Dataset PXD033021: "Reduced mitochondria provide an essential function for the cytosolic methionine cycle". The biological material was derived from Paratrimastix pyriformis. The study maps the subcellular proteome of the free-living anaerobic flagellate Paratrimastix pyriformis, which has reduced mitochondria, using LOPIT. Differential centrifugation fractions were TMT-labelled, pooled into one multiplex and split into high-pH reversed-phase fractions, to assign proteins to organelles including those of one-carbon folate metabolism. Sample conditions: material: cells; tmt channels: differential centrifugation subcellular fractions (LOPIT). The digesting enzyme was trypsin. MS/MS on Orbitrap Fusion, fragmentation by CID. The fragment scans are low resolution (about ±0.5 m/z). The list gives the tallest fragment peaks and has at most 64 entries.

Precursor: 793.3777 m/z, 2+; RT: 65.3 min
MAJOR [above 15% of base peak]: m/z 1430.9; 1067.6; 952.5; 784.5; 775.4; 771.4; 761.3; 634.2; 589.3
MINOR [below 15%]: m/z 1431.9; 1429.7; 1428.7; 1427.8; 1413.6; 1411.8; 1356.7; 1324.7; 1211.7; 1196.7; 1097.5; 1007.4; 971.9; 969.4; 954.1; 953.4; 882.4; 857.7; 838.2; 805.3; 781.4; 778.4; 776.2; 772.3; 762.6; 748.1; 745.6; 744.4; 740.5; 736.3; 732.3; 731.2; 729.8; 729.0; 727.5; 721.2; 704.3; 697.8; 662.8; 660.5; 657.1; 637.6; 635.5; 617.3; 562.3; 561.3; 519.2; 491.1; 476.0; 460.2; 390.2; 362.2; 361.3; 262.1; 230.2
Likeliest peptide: [+229.1629]-C[+57.0215]EDFTSQNISR
Chance of being right: 99%
Modified residues: a TMT 6/10/11-plex tag on the N-terminus and carbamidomethylation on C1
Molecular formula: C62[13C]4H105N18[15N]O24S
Error: +0.2 ppm
Share of listed intensity explained: 50%
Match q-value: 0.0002
Neutral mass: 1584.741 Da
Order taken from the database: none
Annotation: 634.2 is b3, 952.5 is y8, 784.5 is prec-H2O++, 1067.6 is y9, 519.2 is b2, 882.4 is b5, 781.4 is b4, 1211.7 is b8, 1196.7 is y10, 1324.7 is b9, 953.4 is y8 13C, 390.2 is b1, 704.3 is y6, 969.4 is b6, 1097.5 is b7, 1411.8 is b10, 262.1 is y2